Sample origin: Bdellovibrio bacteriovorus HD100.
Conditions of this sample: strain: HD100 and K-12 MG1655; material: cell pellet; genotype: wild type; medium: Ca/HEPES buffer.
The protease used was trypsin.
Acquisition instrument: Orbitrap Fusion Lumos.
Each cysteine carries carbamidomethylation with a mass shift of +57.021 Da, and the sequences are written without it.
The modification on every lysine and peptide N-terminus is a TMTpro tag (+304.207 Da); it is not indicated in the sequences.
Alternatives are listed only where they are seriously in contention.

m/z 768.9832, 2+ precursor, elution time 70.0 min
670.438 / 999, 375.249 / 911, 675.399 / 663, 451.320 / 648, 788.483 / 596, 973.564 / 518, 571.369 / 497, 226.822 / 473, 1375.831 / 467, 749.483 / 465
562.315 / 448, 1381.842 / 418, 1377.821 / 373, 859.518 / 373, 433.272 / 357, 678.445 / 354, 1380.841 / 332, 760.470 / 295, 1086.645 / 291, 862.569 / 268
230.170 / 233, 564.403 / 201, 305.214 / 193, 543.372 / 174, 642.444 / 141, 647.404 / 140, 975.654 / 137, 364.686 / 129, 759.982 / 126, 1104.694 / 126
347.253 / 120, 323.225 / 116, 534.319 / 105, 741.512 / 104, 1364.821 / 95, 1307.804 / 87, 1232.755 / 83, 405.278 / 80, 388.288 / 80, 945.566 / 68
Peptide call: QELLANIK
Confidence: 99%
Lower-ranked matches: nothing close
PTMs: only the fixed ones
Formula: C57[13C]14H123N13[15N]4O19
Error: -0.9 ppm
Explained intensity: 60%
Bonds covered: 7 of 7
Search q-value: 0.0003
From protein: Phosphate transport system permease protein PstA (pstA, Q6MMH1)
Residues: 5-12
Organism: Bdellovibrio bacteriovorus
Order not fixed by the main ion series: none
Ions assigned:
305.214  intact tag
375.249  y4 2+
405.278  a1
433.272  b1
451.320  y1
534.319  a2
562.315  b2
564.403  y2
647.404  a3
675.399  b3
678.445  y3
749.483  y4
759.982  parent-H2O 2+
760.470  parent-NH3 2+
788.483  b4
859.518  b5
862.569  y5
945.566  a6
973.564  b6
975.654  y6
1086.645  b7
1104.694  y7